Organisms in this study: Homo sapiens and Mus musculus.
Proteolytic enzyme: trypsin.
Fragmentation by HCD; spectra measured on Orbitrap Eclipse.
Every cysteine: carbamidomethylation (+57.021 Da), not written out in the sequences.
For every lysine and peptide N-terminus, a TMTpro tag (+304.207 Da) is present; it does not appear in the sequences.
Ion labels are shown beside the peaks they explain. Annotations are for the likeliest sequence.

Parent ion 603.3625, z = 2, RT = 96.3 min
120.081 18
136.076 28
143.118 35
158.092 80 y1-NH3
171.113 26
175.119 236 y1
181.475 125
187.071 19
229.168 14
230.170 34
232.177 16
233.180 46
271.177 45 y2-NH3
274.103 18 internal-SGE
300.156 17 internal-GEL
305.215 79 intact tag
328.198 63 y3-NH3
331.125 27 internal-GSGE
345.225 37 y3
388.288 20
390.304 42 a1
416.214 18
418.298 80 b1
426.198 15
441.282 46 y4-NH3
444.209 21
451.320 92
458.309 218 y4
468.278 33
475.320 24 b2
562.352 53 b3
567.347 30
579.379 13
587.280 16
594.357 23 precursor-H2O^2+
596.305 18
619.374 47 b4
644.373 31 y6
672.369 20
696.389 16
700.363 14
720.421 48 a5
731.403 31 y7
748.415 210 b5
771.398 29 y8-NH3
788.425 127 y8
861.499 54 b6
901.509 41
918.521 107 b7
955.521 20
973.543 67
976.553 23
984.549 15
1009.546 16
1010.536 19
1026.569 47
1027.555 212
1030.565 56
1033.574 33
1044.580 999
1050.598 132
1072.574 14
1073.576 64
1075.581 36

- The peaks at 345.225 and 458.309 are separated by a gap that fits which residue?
  The match is leucine or isoleucine (L/I): gap 113.084, residue mass 113.084.

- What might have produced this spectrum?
    LGSGELGLR, 99%

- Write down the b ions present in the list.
  b1, b2, b3, b4, b5, b6 and b7.